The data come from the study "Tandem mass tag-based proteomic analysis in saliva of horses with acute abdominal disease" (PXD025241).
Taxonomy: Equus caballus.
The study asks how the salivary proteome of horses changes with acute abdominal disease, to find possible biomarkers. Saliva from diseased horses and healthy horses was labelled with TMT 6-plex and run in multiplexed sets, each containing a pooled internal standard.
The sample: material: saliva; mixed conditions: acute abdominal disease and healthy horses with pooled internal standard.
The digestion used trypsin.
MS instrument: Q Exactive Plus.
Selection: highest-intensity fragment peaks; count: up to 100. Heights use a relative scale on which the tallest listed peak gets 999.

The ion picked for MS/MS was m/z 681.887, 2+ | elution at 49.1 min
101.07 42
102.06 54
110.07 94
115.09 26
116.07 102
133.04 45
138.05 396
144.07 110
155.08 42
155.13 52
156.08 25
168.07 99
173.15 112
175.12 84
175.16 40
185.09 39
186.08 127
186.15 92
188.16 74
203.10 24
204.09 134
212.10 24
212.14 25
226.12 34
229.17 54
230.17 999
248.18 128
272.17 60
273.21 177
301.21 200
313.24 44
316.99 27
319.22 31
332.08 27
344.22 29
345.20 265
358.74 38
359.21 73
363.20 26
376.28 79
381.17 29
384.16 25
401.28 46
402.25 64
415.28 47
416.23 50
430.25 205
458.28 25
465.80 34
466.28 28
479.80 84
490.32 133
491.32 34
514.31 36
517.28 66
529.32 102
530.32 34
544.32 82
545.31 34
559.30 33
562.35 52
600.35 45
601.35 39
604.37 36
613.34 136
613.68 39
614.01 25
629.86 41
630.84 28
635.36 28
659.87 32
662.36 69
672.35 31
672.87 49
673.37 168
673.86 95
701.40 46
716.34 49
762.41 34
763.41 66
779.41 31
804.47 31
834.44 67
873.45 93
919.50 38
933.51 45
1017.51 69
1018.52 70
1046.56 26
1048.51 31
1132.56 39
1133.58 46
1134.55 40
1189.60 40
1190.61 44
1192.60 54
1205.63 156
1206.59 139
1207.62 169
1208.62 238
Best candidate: (tmt)-AEVATGDNK(tmt)
Reliability: confident
Chemical formula: C52[13C]8H101N13[15N]2O20; Monoisotopic mass: 1361.7556 Da; Backbone bonds with an ion: 7 of 8; Termini: one end was not made by the enzyme; Residues the ladder does not order: G6-D7
Labelled peaks:
102.06: imm. E
230.17: intact tag
273.21: a1
301.21: b1
376.28: y1
402.25: a2
430.25: b2
490.32: y2
529.32: b3
600.35: b4
662.36: y4
672.87: precursor-18(2+)
673.37: precursor-17(2+)
701.40: b5
763.41: y5
834.44: y6
873.45: b7
933.51: y7